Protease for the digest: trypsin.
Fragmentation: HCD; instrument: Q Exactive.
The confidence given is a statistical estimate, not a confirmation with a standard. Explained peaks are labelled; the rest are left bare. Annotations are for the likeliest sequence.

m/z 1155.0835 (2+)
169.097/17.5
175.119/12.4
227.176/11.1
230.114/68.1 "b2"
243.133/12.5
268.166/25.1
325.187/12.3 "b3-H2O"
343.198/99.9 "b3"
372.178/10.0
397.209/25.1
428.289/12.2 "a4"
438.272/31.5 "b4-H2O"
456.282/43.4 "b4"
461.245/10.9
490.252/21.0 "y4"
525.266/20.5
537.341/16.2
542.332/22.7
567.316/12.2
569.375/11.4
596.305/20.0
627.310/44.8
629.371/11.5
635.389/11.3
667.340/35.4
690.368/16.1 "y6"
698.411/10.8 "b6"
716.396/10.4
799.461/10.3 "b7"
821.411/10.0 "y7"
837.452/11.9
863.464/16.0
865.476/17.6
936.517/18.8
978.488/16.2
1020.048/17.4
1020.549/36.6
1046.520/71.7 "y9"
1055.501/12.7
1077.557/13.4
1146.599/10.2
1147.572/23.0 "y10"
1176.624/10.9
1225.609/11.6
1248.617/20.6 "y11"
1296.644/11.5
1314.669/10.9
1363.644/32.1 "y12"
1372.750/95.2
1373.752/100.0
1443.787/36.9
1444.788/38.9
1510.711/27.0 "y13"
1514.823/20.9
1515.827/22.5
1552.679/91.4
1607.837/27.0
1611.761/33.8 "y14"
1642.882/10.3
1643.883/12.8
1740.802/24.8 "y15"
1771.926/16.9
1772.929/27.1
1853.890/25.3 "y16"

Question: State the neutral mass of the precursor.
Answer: 2308.152 Da, where the mass equals 2 times (m/z − 1.00728).

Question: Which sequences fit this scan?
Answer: TQLILETFDTTPQMTVDVEK
Posterior probability: 99%

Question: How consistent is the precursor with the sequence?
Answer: From the calculated m/z, 1155.0827, an error of +0.7 ppm follows.